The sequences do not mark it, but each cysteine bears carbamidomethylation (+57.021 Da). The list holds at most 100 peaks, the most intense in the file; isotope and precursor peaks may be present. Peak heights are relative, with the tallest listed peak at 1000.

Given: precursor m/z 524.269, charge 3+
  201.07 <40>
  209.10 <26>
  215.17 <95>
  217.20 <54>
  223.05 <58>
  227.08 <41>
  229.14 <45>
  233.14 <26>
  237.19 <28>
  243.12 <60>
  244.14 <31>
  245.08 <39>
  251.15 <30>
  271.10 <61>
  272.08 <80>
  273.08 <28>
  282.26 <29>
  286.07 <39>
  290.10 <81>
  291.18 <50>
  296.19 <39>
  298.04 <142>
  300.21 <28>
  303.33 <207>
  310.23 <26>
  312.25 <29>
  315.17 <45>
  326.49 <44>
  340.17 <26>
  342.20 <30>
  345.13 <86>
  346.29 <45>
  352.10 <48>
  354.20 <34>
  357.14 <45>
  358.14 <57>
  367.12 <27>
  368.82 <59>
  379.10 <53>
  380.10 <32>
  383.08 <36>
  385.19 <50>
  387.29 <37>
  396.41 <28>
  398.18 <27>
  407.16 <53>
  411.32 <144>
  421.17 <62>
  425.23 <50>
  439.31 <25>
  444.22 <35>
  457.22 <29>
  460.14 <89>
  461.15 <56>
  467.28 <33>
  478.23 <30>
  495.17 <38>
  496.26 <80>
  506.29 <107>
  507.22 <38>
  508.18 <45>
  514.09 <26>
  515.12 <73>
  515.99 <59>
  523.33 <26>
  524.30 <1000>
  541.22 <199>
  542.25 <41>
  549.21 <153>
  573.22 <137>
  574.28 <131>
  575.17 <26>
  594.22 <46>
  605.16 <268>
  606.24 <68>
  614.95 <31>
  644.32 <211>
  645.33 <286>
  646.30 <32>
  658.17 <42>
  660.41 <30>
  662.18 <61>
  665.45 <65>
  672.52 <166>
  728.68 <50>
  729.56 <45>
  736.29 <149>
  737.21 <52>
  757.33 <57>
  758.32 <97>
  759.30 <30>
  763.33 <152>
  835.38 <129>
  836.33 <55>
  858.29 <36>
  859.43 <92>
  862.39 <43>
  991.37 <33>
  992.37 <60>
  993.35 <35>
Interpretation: MLLHVAAVMPEGM(ox)R
ID confidence: 99%
Formula: C67H115N19O18S3
Calculated mass: 1569.7830 Da
Explained intensity: 14%
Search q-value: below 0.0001
Protein: Asparagine synthetase [glutamine-hydrolyzing] 1 (asnB, P54420)
Taxon: Bacillus subtilis
Observed mass: 1569.785 Da
Order not fixed by the main ion series: M1-L2, A6-M9, G12-R14
Peaks accounted for:
* 227.08 = b2-H2O+
* 245.08 = b2+
* 298.04 = b5++
* 358.14 = b3+
* 379.10 = y3+
* 495.17 = b4+
* 508.18 = y4+
* 594.22 = b5+
* 605.16 = y5+
* 606.24 = y5+ iso1
* 736.29 = b7+ or y6+
* 835.38 = b8+ or y7+

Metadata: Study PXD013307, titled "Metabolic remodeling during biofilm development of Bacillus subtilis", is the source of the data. Taxon: Bacillus subtilis subsp. subtilis NCIB 3610 = ATCC 6051 = DSM 10. Sample conditions: strain: NCIB 3610; material: pellicle biofilm cells; time: 28 h. Peptides were produced with trypsin as the protease. Tandem mass spectra were obtained by HCD. Fragment tolerance: 0.5 m/z.